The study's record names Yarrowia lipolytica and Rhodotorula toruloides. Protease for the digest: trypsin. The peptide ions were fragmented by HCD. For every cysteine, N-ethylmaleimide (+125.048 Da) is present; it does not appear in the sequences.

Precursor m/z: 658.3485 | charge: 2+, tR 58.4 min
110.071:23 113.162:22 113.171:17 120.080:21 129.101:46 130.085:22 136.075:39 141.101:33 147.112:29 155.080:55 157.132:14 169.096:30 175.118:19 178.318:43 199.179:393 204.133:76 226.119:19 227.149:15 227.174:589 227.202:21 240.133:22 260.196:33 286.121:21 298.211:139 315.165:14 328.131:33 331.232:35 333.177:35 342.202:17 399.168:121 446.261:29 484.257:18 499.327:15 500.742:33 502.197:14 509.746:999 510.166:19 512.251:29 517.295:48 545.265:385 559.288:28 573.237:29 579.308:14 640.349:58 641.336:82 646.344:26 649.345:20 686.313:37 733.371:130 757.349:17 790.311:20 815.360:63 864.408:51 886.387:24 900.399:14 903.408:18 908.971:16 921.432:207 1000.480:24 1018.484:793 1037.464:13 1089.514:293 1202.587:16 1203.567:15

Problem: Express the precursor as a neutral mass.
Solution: 1314.682 Da. Working: subtract the proton mass 1.00728 from the m/z, then multiply by 2.

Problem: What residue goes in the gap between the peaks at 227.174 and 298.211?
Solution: Observed 71.037, residue mass 71.037, matched to alanine (A).

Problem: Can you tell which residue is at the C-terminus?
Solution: Lysine, symbol K.

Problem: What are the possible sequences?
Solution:
* LLAPGMSEALEGK - confident, 99%

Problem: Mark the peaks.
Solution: y1-H2O 129.101; y1-NH3 130.085; int(AP-CO) 141.101; y1 147.112; int(PG) 155.080; int(AP) 169.096; a2 199.179; y2 204.133; int(APG) 226.119; b2 227.174; int(PGM) 286.121; b3 298.211; y3-H2O 315.165; y3 333.177; y4 446.261; y10-H2O^2 500.742; int(PGMSE) 502.197; y10^2 509.746; y5 517.295; y11^2 545.265; y6 646.344; precursor-H2O^2 649.345; y7 733.371; y8 864.408; y9-H2O 903.408; y9 921.432; y10-H2O 1000.480; y10 1018.484; y11 1089.514

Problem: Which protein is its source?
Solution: Pyrroline-5-carboxylate reductase (AAT19DRAFT_13432, A0A2T0AEI1, Rhodotorula toruloides), residues 141 to 153 (other genes whose proteins hold it: 3).